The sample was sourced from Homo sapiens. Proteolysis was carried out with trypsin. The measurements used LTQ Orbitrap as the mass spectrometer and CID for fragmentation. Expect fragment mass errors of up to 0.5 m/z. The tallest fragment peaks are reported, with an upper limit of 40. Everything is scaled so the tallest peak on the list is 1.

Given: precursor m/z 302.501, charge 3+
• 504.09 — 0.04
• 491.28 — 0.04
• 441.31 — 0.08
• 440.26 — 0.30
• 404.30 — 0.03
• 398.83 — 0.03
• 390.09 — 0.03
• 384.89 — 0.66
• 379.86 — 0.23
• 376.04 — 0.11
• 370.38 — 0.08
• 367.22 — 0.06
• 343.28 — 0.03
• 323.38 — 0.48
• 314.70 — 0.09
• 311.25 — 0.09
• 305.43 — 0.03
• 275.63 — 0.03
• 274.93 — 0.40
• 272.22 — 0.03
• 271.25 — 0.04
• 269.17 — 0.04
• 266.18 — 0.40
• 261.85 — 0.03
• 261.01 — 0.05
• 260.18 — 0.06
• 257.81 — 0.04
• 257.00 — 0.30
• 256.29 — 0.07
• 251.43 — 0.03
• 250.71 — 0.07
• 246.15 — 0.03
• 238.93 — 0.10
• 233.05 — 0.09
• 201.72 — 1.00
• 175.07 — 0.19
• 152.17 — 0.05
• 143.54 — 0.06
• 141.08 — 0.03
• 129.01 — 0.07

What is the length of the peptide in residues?
Residues: 7.

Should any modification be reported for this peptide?
Yes, list oxidation on M1.

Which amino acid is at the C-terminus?
Arginine (R).

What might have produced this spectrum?
M(ox)LNEVKR (prob. 0.98)

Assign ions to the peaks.
y1 at 175.07; y3++ at 201.72; y4++ at 266.18; y5++ at 323.38; y6++ at 379.86; b4 at 504.09; a2 at 233.05